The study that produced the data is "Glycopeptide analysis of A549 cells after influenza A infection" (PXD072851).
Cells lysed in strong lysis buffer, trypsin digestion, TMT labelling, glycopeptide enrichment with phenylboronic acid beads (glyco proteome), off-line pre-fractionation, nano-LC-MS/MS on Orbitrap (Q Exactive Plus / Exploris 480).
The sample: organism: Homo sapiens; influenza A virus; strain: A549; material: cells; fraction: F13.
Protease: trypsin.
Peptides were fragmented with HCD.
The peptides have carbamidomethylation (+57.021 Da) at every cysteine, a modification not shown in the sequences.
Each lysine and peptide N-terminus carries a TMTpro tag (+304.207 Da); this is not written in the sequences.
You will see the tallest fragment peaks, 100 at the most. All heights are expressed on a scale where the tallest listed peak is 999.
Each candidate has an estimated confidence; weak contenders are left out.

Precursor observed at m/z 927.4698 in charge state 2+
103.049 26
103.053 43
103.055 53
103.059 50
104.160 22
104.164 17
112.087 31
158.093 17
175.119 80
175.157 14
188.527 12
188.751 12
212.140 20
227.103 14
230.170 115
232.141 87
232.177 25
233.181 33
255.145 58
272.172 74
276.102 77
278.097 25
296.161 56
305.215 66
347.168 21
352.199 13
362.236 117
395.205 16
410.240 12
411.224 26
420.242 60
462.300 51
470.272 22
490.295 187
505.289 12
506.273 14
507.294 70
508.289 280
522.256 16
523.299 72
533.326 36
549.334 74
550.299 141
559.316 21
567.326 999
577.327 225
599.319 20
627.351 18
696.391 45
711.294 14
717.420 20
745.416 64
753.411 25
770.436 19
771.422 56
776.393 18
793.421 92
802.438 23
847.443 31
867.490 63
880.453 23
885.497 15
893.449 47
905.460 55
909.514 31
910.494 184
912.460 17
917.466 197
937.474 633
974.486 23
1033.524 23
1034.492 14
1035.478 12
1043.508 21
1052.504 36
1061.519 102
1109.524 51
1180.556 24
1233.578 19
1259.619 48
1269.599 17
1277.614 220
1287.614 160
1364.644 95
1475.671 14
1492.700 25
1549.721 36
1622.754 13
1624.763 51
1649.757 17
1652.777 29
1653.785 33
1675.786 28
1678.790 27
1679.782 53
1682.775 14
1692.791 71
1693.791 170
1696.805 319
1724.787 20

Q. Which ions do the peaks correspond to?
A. 175.12 y1+ | 272.17 y2+ | 470.27 y4+ | 567.33 y5+ | 793.42 y7+ | 880.45 y8+ | 937.47 y9+ | 1052.50 y10+ | 1109.52 y11+ | 1180.56 y12+ | 1277.61 y13+ | 1364.64 y14+ | 1492.70 y15+ | 362.24 b1+ | 490.30 b2+ | 577.33 b3+ | 745.42 b5+ | 802.44 b6+ | 917.47 b7+ | 974.49 b8+ | 1061.52 b9+ | 1287.61 b11+ | 158.09 y1-NH3+ | 255.15 y2-NH3+ | 550.30 y5-NH3+ | 776.39 y7-NH3+ | 1034.49 y10-H2O+ | 1035.48 y10-NH3+ | 1475.67 y15-NH3+ | 559.32 b3-H2O+ | 1043.51 b9-H2O+ | 1269.60 b11-H2O+ | 462.30 a2+ | 549.33 a3+ | 717.42 a5+ | 1033.52 a9+ | 1259.62 a11+ | 227.10 int PE | 296.16 int PPT | 522.26 int PEPPT | 112.09 imm(R-NH3) | 305.22 tag ion

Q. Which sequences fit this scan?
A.
  GQSPAGDGSPEPPTPR [near certain]

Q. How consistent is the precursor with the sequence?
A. The m/z should be 927.4693 in theory, so the error is +0.6 ppm.

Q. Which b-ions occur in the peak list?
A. b1, b2, b3, b5, b6, b7, b8, b9 and b11.

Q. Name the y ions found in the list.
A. y1, y2, y4, y5, y7, y8, y9, y10, y11, y12, y13, y14 and y15.